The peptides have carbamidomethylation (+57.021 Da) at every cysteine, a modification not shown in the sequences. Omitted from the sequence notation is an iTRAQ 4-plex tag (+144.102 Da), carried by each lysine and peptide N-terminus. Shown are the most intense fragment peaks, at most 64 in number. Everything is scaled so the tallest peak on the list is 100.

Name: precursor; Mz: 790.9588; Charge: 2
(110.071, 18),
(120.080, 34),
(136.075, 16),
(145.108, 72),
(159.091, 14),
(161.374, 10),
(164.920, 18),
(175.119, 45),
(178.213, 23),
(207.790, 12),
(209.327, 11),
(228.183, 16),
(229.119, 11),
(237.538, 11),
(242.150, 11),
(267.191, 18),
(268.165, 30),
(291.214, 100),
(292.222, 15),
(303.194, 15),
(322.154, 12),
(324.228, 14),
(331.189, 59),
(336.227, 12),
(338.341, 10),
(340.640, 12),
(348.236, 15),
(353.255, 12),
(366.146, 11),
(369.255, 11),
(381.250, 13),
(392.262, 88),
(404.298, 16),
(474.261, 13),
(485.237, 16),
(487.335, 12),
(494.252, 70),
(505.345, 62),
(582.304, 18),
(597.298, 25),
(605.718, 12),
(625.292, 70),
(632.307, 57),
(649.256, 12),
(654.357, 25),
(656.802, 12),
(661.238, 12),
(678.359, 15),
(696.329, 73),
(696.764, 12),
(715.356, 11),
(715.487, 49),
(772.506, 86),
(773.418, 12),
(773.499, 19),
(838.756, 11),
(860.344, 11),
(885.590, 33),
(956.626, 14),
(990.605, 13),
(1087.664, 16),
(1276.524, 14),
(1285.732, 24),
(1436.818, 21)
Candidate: WYMAIGPLLTK (confidence 0.99)
Calculated mass: 1579.9040 Da | Mass error: -0.6 ppm | Matched intensity: 58% | Cleavages seen: 9 of 10 | Source protein: Dynein, axonemal, heavy chain 10 (Dnah10, D3YYQ8) | Position in protein: 951-961 | Stretches of unproven order: P7-L8
Ions assigned: 291.21 = y(1), 392.26 = y(2), 505.35 = y(3), 715.49 = y(5), 772.51 = y(6), 885.59 = y(7), 956.63 = y(8), 1087.66 = y(9), 331.19 = b(1), 494.25 = b(2), 625.29 = b(3), 696.33 = b(4), 487.34 = y(3)-18, 303.19 = a(1), 597.30 = a(3), 242.15 = int. AIG, 268.17 = int. IGP, 324.23 = int. PLL, 366.15 = int. YMA, 381.25 = int. IGPL, 136.08 = immonium Y, 159.09 = immonium W, 145.11 = cleaved tag

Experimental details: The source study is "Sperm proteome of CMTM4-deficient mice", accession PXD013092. This sample is of Mus musculus origin. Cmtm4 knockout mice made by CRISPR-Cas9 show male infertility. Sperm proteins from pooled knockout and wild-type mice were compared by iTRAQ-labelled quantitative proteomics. The sample: material: sperm; itraq mix: Cmtm4 knockout and wild type. The proteins underwent trypsin digestion. Acquisition instrument: Q Exactive.